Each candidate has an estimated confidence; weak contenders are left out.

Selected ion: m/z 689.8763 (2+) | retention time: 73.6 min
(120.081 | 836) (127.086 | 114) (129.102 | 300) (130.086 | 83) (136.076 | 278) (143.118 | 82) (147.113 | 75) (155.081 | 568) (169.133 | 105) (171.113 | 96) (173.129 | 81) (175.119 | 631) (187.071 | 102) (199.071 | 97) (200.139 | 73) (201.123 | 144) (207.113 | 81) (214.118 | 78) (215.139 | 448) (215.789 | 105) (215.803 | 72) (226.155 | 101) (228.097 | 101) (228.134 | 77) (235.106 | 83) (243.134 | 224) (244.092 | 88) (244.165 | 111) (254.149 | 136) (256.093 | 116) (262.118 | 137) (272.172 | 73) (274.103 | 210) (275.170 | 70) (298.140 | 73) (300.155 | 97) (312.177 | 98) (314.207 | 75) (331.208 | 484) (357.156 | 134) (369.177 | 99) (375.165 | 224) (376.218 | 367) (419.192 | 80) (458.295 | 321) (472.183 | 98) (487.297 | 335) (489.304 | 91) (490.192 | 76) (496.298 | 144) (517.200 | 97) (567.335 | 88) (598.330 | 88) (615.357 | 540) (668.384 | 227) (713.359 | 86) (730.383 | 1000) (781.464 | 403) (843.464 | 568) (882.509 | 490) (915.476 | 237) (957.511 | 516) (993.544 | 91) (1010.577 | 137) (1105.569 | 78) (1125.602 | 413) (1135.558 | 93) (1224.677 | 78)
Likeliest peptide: GPVDQTLTAAIHR
How sure: secure, 99%
Modified residues: none
Elemental formula: C59H99N19O19
Matched intensity: 27%
Backbone bonds with an ion: 10 of 12
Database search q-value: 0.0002
Neutral mass: 1377.738 Da
Ion assignments: 175.119 y1; 312.177 y2; 496.298 y4; 567.335 y5; 668.384 y6; 781.464 y7; 882.509 y8; 1010.577 y9; 1125.602 y10; 1224.677 y11; 155.081 b2; 254.149 b3; 369.177 b4; 993.544 y9-NH3; 127.086 a2; 226.155 a3

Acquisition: The peptides come from proteins digested with trypsin. Source instrument: Q Exactive HF.